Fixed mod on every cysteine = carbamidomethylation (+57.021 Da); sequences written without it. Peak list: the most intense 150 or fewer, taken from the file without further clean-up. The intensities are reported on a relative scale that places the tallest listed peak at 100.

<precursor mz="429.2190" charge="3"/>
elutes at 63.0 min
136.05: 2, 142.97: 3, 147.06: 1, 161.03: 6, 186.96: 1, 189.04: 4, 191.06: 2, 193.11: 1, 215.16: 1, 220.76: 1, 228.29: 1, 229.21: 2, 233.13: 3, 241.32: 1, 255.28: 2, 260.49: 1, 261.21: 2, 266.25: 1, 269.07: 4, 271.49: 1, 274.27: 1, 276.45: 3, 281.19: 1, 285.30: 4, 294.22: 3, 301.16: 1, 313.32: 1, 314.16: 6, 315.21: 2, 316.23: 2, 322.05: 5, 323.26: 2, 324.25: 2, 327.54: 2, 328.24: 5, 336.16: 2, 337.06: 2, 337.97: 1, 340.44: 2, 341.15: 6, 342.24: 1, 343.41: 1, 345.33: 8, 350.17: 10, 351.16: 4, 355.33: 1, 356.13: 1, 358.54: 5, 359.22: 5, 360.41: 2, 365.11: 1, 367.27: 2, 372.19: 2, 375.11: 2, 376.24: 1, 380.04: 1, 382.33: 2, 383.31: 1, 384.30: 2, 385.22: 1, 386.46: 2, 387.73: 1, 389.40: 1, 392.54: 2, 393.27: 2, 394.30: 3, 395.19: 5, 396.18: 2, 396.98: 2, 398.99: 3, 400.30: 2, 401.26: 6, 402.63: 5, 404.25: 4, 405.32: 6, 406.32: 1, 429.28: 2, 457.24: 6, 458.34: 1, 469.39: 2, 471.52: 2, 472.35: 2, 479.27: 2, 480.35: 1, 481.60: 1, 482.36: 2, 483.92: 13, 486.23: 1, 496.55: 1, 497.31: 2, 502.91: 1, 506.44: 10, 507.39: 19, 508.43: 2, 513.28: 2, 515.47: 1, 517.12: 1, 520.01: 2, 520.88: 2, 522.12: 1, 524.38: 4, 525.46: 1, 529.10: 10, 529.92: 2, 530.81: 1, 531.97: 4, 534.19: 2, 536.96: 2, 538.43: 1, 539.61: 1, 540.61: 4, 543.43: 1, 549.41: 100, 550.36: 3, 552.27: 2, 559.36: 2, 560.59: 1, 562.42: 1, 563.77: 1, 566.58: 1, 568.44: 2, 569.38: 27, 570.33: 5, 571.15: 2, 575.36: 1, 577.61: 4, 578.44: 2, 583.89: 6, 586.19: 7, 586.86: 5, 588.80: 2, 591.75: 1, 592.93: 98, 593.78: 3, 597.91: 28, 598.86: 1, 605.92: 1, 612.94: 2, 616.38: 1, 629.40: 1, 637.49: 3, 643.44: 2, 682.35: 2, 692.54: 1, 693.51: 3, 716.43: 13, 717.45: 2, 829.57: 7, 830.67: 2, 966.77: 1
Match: TSMHLFFQFK (99%)
Mods: none; Formula: C62H88N14O14S; Monoisotopic mass: 1284.6325 Da; Observed mass: 1284.635 Da
Peak annotations: y2 at 294.22; y4 at 569.38; y5 at 716.43; y6 at 829.57; y7^2+ at 483.92; y8^2+ at 549.41; y9^2+ at 592.93; b2 at 189.04; b4 at 457.24; y3-H2O at 404.25; b6-H2O^2+ or y5-NH3^2+ at 350.17; b4 M+1 at 458.34; y6 M+1 at 830.67

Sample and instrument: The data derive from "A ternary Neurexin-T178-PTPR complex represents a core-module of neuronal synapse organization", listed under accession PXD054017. The study's record names Mus musculus and Rattus norvegicus. Experimental condition: material: brain membrane fraction; treatment: affinity purification with anti-NRX1-3; method: Orbitrap Elite, CID top10. Proteolysis: trypsin. MS/MS fragmentation: CID. Fragment m/z values are accurate only to about 0.5.